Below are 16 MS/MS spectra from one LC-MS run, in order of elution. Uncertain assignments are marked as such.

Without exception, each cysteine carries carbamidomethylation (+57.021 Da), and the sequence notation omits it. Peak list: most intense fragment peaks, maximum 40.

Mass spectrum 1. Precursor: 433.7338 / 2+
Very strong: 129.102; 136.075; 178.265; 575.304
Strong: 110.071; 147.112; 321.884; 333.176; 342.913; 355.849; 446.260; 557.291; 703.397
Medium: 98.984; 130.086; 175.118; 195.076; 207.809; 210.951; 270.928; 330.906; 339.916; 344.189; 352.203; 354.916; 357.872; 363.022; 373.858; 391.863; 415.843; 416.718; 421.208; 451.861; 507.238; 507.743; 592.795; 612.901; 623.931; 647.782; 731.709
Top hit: YKELGEK (high)
Mass error: -1.7 ppm
Identified fragments: 129.102 -> y1-H2O, 136.075 -> imm Y, 575.304 -> y5, 703.397 -> y6, 557.291 -> y5-H2O, 333.176 -> y3, 446.260 -> y4, 147.112 -> y1, 130.086 -> y1-NH3, 352.203 -> y6 2+, 421.208 -> b3

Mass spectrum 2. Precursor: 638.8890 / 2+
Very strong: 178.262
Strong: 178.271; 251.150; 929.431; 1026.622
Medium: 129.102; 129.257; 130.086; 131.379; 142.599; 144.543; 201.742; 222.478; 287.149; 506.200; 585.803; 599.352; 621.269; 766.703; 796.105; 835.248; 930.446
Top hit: LHSVLKPQVQK (low)
Identified fragments: 1026.622 -> y9, 251.150 -> b2, 599.352 -> y5, 129.102 -> y1-H2O, 130.086 -> y1-NH3

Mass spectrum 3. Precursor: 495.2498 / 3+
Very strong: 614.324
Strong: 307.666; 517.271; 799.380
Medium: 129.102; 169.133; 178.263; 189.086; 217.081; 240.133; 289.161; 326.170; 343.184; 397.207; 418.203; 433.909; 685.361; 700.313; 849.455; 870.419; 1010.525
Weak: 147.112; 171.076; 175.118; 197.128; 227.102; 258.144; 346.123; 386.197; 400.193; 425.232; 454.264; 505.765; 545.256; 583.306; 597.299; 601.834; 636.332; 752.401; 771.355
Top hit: SEPPVSEQLDVAGR (high); SEPPVSEQLVDAGR (very low)
The order of two neighbouring residues is in doubt.
Mass error: -2.6 ppm
Identified fragments for the first candidate: 517.271 -> y5, 189.086 -> a2, 870.419 -> y8-NH3, 217.081 -> b2, 175.118 -> y1, 597.299 -> b6

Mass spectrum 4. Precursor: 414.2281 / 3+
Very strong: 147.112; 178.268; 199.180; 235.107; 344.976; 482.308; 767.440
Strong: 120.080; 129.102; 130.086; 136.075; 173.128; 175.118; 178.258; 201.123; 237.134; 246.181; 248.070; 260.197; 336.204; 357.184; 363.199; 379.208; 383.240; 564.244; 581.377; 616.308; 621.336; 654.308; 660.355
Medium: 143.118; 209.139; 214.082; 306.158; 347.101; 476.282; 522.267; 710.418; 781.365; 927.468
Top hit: ILSCGEVVHVK (very high)
Mass error: -1.7 ppm
Identified fragments: 199.180 -> a2, 767.440 -> y7, 482.308 -> y4, 147.112 -> y1, 383.240 -> y3, 129.102 -> y1-H2O, 581.377 -> y5, 130.086 -> y1-NH3, 246.181 -> y2, 336.204 -> int(VVH), 710.418 -> y6, 927.468 -> y8, 347.101 -> int(CGE)

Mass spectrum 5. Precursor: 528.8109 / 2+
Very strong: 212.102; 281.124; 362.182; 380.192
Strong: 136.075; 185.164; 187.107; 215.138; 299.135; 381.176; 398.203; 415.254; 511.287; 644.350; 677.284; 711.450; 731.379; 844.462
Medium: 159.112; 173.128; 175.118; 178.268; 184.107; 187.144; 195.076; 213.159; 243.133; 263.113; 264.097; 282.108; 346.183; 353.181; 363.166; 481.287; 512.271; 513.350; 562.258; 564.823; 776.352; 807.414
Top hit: VILSNIQNR (high)
Mass error: -1.4 ppm
Identified fragments: 844.462 -> y7, 644.350 -> y5, 731.379 -> y6, 185.164 -> a2, 213.159 -> b2, 175.118 -> y1
Probable second peptide in the scan: RGPGLYYVDSEGNR, 3+, precursor 528.26. Ions: 346.183 -> y3, 481.287 -> b5, 562.258 -> y5, 677.284 -> y6, 776.352 -> y7, 807.414 -> b7

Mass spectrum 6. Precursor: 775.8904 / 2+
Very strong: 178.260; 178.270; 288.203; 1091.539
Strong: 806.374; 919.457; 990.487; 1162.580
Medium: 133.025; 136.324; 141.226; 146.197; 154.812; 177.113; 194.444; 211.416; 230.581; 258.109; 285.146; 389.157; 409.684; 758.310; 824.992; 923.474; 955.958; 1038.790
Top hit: unassigned

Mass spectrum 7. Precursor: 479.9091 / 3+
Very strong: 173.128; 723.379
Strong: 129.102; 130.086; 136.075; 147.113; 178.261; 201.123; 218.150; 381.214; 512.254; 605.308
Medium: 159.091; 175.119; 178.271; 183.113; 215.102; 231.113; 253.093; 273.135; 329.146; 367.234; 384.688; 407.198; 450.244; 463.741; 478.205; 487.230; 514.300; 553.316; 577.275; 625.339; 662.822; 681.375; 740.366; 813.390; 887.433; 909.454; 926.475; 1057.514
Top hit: SIVDNWPENHVK (high)
Mass error: +0.4 ppm
Identified fragments: 173.128 -> a2, 723.379 -> y6, 129.102 -> y1-H2O, 147.113 -> y1, 201.123 -> b2, 130.086 -> y1-NH3, 512.254 -> y8 2+, 159.091 -> imm W, 329.146 -> int(VDN), 577.275 -> int(PENHV), 215.102 -> int(VD), 183.113 -> b2-H2O, 478.205 -> int(PENH), 909.454 -> y7

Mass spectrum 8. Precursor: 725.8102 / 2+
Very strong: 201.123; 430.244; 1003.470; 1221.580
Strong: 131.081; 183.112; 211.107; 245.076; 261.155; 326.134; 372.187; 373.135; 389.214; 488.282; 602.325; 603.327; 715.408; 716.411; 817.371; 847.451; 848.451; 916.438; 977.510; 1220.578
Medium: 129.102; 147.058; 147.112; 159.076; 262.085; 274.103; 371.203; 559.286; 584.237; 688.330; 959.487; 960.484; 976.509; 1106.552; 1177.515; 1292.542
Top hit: no confident match

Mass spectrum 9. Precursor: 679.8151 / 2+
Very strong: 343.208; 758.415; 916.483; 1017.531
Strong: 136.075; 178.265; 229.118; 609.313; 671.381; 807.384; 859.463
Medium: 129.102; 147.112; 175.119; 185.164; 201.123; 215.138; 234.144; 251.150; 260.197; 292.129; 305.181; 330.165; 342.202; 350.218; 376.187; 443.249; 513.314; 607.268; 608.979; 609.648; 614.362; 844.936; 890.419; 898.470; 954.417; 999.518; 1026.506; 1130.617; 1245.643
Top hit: AGYLM(ox)SLESSER (high)
Mass error: -2.0 ppm
Identified fragments: 136.075 -> imm Y, 807.384 -> y7, 954.417 -> y8, 175.119 -> y1, 890.419 -> y8-CH4SO, 292.129 -> b3, 607.268 -> y5
Probable second peptide in the scan: LDLTGTSGTAVPAR, 2+, precursor 679.87. Ions: 229.118 -> b2, 342.202 -> b3, 343.208 -> y3, 443.249 -> b4, 513.314 -> y5, 614.362 -> y6, 671.381 -> y7, 758.415 -> y8, 859.463 -> y9, 916.483 -> y10, 1017.531 -> y11, 1130.617 -> y12, 1245.643 -> y13

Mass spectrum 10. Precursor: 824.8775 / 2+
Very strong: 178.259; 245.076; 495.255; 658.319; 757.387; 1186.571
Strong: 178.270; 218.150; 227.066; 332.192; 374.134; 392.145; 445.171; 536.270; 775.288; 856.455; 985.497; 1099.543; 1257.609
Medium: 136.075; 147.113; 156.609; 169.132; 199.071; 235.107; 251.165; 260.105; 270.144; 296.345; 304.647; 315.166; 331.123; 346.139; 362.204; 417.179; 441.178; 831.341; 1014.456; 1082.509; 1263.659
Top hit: EDFASNEVVYYNAK (very high)
Mass error: -0.7 ppm
Identified fragments: 658.319 -> y5, 757.387 -> y6, 1186.571 -> y10, 495.255 -> y4, 245.076 -> b2, 392.145 -> b3, 332.192 -> y3, 374.134 -> b3-H2O, 856.455 -> y7, 1257.609 -> y11, 1099.543 -> y9, 985.497 -> y8, 227.066 -> b2-H2O, 775.288 -> b7-H2O, 218.150 -> y2, 445.171 -> b4-H2O, 147.113 -> y1, 331.123 -> int(SNE), 441.178 -> int(YYN), 315.166 -> y3-NH3, 362.204 -> int(VVY), 1082.509 -> y9-NH3, 136.075 -> imm Y

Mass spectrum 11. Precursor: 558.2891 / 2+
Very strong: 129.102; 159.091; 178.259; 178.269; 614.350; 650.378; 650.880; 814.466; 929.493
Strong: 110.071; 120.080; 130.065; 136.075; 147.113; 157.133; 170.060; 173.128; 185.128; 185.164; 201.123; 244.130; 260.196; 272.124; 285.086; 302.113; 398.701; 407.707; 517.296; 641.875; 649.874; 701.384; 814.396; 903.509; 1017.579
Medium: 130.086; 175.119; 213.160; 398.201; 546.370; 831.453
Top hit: WDLSPEQIK (very high)
Mass error: -2.0 ppm
Identified fragments: 159.091 -> imm W, 614.350 -> y5, 929.493 -> y8, 129.102 -> y1-H2O, 814.466 -> y7, 147.113 -> y1, 302.113 -> b2, 701.384 -> y6, 260.196 -> y2, 517.296 -> y4, 130.086 -> y1-NH3

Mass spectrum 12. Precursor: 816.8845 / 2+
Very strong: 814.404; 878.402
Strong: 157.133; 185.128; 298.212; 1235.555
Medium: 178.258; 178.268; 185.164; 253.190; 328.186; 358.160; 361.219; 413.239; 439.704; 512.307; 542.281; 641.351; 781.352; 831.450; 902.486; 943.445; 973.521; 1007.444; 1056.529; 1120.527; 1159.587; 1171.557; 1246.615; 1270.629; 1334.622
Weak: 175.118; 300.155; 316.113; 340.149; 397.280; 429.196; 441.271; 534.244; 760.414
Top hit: AEDASGEAAALLNNMR (high)
Mass error: -1.8 ppm
Identified fragments: 973.521 -> y9, 1159.587 -> y11, 831.450 -> y7, 902.486 -> y8, 1246.615 -> y12, 316.113 -> b3, 175.118 -> y1, 760.414 -> y6, 534.244 -> y4
Probable second peptide in the scan: AILVDLEPGTM(ox)DSVR, 2+, precursor 816.42. Ions: 185.128 -> b2, 298.212 -> b3, 361.219 -> y3, 397.280 -> b4, 512.307 -> b5, 781.352 -> y7, 878.402 -> y8, 1007.444 -> y9, 1120.527 -> y10, 1235.555 -> y11, 1334.622 -> y12

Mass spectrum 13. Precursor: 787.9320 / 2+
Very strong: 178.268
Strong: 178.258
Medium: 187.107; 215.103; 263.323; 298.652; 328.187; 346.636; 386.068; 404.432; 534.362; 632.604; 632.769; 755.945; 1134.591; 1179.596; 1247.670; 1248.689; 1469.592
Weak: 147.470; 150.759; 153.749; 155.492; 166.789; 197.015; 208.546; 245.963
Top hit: DVILGLEYLHFQK (high)
Mass error: -0.6 ppm
Identified fragments: 1134.591 -> y9, 328.187 -> b3, 215.103 -> b2, 1247.670 -> y10, 187.107 -> a2

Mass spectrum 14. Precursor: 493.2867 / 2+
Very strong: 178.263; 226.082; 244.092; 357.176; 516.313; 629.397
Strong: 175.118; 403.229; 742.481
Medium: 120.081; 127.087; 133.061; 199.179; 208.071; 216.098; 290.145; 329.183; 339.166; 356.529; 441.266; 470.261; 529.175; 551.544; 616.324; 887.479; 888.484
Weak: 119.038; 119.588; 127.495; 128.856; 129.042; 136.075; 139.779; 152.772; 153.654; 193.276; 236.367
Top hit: ENILLQQK (very high)
Mass error: -1.6 ppm
Identified fragments: 516.313 -> y4, 629.397 -> y5, 244.092 -> b2, 357.176 -> b3, 226.082 -> b2-H2O, 403.229 -> y3, 742.481 -> y6, 470.261 -> b4, 216.098 -> a2, 329.183 -> a3, 339.166 -> b3-H2O

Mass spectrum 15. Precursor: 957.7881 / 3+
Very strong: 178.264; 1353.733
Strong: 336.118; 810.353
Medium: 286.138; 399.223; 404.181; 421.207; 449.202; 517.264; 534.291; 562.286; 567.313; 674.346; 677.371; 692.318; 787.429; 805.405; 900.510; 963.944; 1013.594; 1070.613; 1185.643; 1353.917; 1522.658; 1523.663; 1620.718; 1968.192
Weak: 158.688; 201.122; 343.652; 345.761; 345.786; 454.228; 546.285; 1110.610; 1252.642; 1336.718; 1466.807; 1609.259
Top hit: GELSPSFLNPPLPPSTDDSDLSTEEAR (low)
Identified fragments: 810.353 -> y15 2+, 963.944 -> y18 2+, 1523.663 -> y14 isotope, 1522.658 -> y14, 692.318 -> y6, 805.405 -> y7, 1252.642 -> b12

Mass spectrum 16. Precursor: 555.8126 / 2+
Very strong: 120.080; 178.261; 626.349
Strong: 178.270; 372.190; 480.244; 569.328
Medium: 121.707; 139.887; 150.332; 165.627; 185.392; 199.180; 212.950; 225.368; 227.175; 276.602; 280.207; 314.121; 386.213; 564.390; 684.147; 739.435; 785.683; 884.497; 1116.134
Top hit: (pyro)-QIFIGPPDIK (high)
Mass error: -1.3 ppm
Identified fragments: 626.349 -> y6, 120.080 -> imm F, 569.328 -> y5, 372.190 -> b3, 739.435 -> y7

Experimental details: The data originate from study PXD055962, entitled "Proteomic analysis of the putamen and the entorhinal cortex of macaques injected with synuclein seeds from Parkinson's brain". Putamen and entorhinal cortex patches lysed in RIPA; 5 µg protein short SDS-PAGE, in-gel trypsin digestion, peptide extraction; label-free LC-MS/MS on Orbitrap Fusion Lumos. Recorded for this sample: organism: Papio (baboon). Enzyme: trypsin. The spectra come from Orbitrap Fusion Lumos, and fragmentation was by HCD.